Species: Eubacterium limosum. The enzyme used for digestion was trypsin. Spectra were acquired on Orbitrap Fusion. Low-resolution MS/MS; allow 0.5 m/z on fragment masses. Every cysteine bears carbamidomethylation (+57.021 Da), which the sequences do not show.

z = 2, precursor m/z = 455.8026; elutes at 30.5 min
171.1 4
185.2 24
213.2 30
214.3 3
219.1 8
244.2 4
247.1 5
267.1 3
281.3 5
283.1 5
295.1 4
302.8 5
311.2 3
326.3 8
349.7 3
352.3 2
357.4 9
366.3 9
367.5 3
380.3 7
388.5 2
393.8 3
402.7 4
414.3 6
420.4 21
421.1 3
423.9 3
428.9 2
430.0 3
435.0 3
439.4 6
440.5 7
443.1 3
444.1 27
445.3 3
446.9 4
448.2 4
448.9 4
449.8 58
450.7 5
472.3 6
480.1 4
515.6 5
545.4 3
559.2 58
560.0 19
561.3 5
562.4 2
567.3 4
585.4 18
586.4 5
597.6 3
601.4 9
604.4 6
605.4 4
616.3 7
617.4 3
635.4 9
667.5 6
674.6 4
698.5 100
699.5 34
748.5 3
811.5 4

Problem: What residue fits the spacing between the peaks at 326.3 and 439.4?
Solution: The gap comes to 113.1. The residue that fits is leucine or isoleucine (L/I), residue mass 113.1.

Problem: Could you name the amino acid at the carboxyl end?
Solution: Lysine (K)

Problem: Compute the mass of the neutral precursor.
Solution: 909.591 Da; that is (m/z − 1.00728) times 2.

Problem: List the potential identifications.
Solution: VLLLDIPK
Estimated confidence: confident, 99%

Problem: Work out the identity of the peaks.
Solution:
| m/z | ion |
|---|---|
| 185.2 | a2 |
| 213.2 | b2 |
| 244.2 | y2 |
| 326.3 | b3 |
| 357.4 | y3 |
| 439.4 | b4 |
| 472.3 | y4 |
| 585.4 | y5 |
| 586.4 | y5 isotope |
| 667.5 | b6 |
| 698.5 | y6 |
| 699.5 | y6 isotope |
| 811.5 | y7 |

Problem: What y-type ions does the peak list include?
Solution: y2, y3, y4, y5, y6 and y7.

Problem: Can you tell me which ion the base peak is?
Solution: What appears at m/z 698.5 is y6, namely the last 6 residues (LLDIPK), charge 1+.

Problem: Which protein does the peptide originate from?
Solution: Cyclase (B2M23_15060, A0AAC9W3K7), residues 77 to 84; it is shared, with other genes numbering 1.

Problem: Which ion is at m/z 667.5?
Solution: m/z 667.5 = b6; the first 6 residues (VLLLDI), charge 1+.